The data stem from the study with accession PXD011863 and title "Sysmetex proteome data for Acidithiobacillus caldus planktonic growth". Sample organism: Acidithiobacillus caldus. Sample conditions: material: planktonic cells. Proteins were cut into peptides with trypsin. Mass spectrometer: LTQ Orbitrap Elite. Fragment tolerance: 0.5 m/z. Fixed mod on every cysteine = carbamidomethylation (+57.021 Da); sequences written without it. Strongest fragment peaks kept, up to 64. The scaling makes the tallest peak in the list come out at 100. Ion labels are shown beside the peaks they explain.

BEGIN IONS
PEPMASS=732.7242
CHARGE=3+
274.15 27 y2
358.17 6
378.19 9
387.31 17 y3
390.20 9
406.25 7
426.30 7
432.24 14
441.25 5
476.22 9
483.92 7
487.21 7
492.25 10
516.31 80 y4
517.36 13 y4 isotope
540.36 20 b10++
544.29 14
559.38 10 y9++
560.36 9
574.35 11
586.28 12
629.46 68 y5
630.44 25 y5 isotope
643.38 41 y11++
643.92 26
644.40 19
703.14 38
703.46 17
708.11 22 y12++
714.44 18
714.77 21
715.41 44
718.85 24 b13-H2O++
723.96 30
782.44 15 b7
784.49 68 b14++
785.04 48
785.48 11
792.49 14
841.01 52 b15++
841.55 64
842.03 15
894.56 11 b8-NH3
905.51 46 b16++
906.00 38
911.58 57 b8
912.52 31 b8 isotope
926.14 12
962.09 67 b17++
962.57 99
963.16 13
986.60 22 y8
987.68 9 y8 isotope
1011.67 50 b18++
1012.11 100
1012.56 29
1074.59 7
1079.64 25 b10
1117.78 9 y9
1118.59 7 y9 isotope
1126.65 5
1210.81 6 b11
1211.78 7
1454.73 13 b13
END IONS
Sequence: LLLQGQEEPAMDELLELVR
Estimated confidence: 0.99
Competing matches: none
Calculated monoisotopic mass: 2195.1508 Da | Precursor error: +0.0 ppm | Bond coverage: 10 of 18 | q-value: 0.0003 | Observed mass: 2195.151 Da | Order taken from the database: L1-E7, P9-A10, D12-E13